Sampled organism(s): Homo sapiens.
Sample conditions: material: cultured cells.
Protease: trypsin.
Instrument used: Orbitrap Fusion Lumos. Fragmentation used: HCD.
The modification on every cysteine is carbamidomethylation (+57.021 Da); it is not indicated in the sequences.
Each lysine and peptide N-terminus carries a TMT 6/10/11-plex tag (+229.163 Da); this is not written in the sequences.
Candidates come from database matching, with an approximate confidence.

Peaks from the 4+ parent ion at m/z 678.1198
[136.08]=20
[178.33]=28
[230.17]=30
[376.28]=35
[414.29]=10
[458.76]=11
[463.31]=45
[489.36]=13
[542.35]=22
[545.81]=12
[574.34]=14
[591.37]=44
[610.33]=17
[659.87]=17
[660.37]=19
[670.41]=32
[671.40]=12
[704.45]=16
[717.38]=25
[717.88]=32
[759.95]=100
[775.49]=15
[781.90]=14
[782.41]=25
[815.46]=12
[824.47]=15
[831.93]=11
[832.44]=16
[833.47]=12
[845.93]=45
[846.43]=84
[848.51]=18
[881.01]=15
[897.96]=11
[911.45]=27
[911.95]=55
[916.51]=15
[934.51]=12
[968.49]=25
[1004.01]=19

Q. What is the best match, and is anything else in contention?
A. GPMSMKEVDEQMLAIQSK (prob. 0.99)

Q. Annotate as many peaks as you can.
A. [(230.17, "cleaved tag"), (376.28, "y1"), (463.31, "y2"), (545.81, "b6²⁺"), (574.34, "y8²⁺"), (591.37, "y3"), (610.33, "b7²⁺"), (659.87, "b8²⁺"), (660.37, "b8²⁺+i"), (704.45, "y4"), (717.38, "b9²⁺"), (717.88, "b9²⁺+i"), (775.49, "y5"), (781.90, "b10²⁺"), (782.41, "b10²⁺+i"), (845.93, "b11²⁺"), (846.43, "b11²⁺+i"), (911.45, "b12²⁺"), (911.95, "b12²⁺+i")]

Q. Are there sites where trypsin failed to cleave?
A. Yes, 1: after K6.

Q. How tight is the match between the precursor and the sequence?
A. Computed m/z 678.1203, giving -0.7 ppm error.